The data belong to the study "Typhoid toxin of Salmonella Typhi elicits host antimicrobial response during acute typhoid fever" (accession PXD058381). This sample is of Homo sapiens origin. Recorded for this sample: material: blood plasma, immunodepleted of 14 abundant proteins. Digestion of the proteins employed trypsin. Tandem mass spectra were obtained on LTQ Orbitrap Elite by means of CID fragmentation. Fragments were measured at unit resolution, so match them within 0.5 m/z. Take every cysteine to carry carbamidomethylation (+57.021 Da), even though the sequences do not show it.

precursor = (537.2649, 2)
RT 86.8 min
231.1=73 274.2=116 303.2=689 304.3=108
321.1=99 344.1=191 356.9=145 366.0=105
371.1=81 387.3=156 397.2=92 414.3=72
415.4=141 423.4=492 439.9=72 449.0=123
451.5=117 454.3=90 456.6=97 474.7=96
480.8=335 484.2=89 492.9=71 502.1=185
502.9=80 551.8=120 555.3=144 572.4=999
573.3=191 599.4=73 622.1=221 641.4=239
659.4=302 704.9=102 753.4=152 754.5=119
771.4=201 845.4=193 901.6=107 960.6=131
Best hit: LDDASPGDKR
Chance of being right: 99%
Modified residues: none; Formula: C43H72N14O18; Error: +0.3 ppm; Matched intensity: 72%; Bond coverage: 7 of 9; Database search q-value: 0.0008; Protein: Apolipoprotein B-100 (APOB, P04114); Organism: Homo sapiens; Neutral mass: 1072.515 Da; Specificity: one end was not made by the enzyme; Order not fixed by the main ion series: G7-D8, K9-R10
Peak annotations: 572.4 y(5) | 303.2 y(2) | 423.4 y(8)++ | 480.8 y(9)++ | 659.4 y(6) | 641.4 y(6)-H2O | 771.4 b(8) | 845.4 y(8) | 344.1 b(3) | 573.3 y(5) isotope | 502.1 b(5) | 387.3 a(4) | 753.4 b(8)-H2O | 555.3 y(5)-NH3 | 415.4 b(4) | 960.6 y(9) | 366.0 y(7)++ | 397.2 b(4)-H2O | 484.2 b(5)-H2O | 599.4 b(6) | 414.3 y(8)-H2O++